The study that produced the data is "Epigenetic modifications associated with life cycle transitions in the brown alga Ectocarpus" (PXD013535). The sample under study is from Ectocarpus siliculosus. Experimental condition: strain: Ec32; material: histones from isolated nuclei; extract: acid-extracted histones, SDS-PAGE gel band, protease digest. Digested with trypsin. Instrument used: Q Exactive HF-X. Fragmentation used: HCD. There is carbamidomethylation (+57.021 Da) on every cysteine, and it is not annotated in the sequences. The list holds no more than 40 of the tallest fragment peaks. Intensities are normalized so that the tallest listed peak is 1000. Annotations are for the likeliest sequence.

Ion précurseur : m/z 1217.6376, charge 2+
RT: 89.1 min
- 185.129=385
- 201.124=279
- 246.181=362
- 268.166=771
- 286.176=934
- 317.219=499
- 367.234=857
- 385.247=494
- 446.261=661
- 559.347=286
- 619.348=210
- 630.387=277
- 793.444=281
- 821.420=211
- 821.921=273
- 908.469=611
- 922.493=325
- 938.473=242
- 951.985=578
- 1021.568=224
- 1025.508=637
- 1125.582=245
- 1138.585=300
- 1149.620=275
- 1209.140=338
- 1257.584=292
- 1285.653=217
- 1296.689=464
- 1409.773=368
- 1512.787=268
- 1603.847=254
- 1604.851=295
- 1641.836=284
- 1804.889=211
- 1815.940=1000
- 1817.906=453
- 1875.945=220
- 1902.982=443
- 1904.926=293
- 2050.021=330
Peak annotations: 185.129 = b2+, 201.124 = int. TV, 246.181 = y2+, 268.166 = b3-H2O+, 286.176 = b3+, 317.219 = y3+, 367.234 = b4-H2O+, 385.247 = b4+, 446.261 = y4+, 559.347 = y5+, 619.348 = b6+, 630.387 = y6+, 793.444 = y7+, 821.420 = b15++, 821.921 = b15++ M+1, 908.469 = y16++, 922.493 = y8+, 938.473 = b17++, 951.985 = y17++, 1021.568 = y9+, 1025.508 = b10+, 1125.582 = y20++, 1138.585 = b11+, 1149.620 = y10+, 1209.140 = parent-NH3++, 1285.653 = b12+, 1296.689 = y11+, 1409.773 = y12+, 1512.787 = b14+, 1603.847 = y14+, 1604.851 = y14+ M+1, 1641.836 = b15+, 1804.889 = b16+, 1815.940 = y16+, 1875.945 = b17+, 1902.982 = y17+, 2050.021 = y18+
Candidate: AITVFSPDGHLFQVEYAIEAVK (prob. 0.99)
Calculated mass: 2433.2580 Da | Error: +1.1 ppm | Bond coverage: 17 of 21 | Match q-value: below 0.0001 | Organism: Ectocarpus siliculosus | Order taken from the database: A1-I2, P7-D8, G9-H10, V21-K22